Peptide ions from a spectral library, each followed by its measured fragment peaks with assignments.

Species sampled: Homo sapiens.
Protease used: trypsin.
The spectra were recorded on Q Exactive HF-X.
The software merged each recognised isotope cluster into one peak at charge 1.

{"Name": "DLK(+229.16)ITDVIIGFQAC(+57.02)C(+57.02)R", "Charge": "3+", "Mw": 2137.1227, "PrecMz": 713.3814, "mz": [101.071, 110.072, 120.081, 133.043, 167.082, 175.120, 177.103, 187.108, 199.181, 200.104, 201.124, 212.104, 215.103, 215.140, 217.083, 229.119, 230.171, 276.135, 312.157, 313.246, 316.152, 318.124, 325.188, 330.167, 330.272, 333.157, 335.151, 376.277, 386.261, 459.241, 471.351, 478.155, 495.182, 558.385, 566.219, 586.378, 640.425, 677.252, 687.426, 694.278, 699.463, 717.328, 800.512, 841.347, 897.527, 898.369, 901.522, 915.539, 986.615, 1011.454, 1014.606, 1124.538, 1127.691, 1301.715, 1414.800, 1916.212, 1942.166, 2070.330, 2142.278, 2227.373, 2255.369, 2327.407, 2511.485, 2568.509], "intensity": [12, 16, 33, 8, 8, 23, 8, 10, 7, 7, 26, 33, 8, 7, 17, 10, 100, 8, 8, 9, 11, 16, 10, 9, 10, 12, 8, 15, 10, 8, 17, 13, 12, 7, 30, 83, 8, 9, 23, 17, 24, 8, 15, 21, 7, 93, 12, 90, 7, 52, 40, 12, 10, 12, 8, 16, 8, 26, 20, 9, 13, 9, 12, 26], "ion": ["Imm-Q", "", "Imm-F", "Imm-C(cam)", "", "y1", "", "internal DV-CO", "", "internal QA", "a2", "", "internal DV", "internal IT", "internal TD", "b2", "intact tag", "internal FQ", "internal ITD-H2O", "", "internal TDV", "y2-NH3", "", "internal ITD", "", "internal GFQ", "y2", "", "", "", "internal LK(+229.16)", "y3-NH3", "y3", "a3", "y4", "b3", "", "y5-NH3", "internal K(+229.16)ITD", "y5", "b4", "", "b5", "y6", "b6-H2O", "y7", "", "b6", "a7", "y8", "b7", "y9", "b8", "", "", "", "", "", "", "", "", "", "", ""]}
Probability correct: 0.99